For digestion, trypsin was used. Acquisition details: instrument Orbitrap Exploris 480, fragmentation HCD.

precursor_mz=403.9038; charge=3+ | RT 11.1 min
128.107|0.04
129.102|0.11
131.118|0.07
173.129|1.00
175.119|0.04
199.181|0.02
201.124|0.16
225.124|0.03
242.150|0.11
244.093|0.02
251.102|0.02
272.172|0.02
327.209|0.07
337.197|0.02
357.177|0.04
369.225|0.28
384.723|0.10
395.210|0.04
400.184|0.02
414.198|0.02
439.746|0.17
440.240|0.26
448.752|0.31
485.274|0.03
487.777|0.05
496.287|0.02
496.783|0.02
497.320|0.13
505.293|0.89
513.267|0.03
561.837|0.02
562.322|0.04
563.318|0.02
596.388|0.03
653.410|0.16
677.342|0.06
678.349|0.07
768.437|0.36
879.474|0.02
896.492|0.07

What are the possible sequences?
SIIQDGVKPPR
P(correct): 0.99

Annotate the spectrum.
  173.129 a2
  175.119 y1
  201.124 b2
  242.150 int IQ
  244.093 int QD
  272.172 y2
  327.209 y6^2+
  337.197 y9^3+
  357.177 int IQD
  369.225 y3
  384.723 y7^2+
  400.184 int QDGV
  414.198 int IQDG
  439.746 y8-H2O^2+
  440.240 y8-NH3^2+
  448.752 y8^2+
  496.287 y9-H2O^2+
  496.783 y9-NH3^2+
  497.320 y4
  505.293 y9^2+
  561.837 y10^2+
  596.388 y5
  653.410 y6
  768.437 y7
  879.474 y8-NH3
  896.492 y8